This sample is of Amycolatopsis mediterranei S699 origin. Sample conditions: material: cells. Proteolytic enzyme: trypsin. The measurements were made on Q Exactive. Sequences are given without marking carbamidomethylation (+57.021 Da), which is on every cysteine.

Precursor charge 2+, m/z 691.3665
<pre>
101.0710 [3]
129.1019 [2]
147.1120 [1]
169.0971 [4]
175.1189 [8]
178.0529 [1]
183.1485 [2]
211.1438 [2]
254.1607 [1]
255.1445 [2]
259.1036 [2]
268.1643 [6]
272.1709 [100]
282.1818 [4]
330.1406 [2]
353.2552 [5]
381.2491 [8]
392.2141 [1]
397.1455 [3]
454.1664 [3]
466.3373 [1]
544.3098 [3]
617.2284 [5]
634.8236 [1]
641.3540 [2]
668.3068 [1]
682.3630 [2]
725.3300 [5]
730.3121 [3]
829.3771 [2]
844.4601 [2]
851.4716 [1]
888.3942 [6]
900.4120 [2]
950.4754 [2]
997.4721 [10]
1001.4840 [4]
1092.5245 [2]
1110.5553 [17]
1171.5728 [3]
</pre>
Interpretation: IPAVLYGHGSDPR
Confidence: 99%
Formula: C62H96N18O18
Precursor mass error: +2.5 ppm
Matched intensity: 80%
Backbone bonds with an ion: 10 of 12
Taxon: Amycolatopsis mediterranei
Measured neutral mass: 1380.718 Da
Residues the ladder does not order: G9-D11
Fragment matches:
int(PA)	169.0971
y(1)	175.1189
a(2)	183.1485
b(2)	211.1438
y(2)-H2O	254.1607
y(2)-NH3	255.1445
int(PAV)	268.1643
y(2)	272.1709
b(3)	282.1818
a(4)	353.2552
b(4)	381.2491
int(HGSD)	397.1455
int(PAVLY)	544.3098
y(12)++	634.8236
y(6)	668.3068
parent-H2O++	682.3630
y(7)	725.3300
b(8)	851.4716
y(8)	888.3942
y(9)	1001.4840
b(11)	1110.5553
y(11)	1171.5728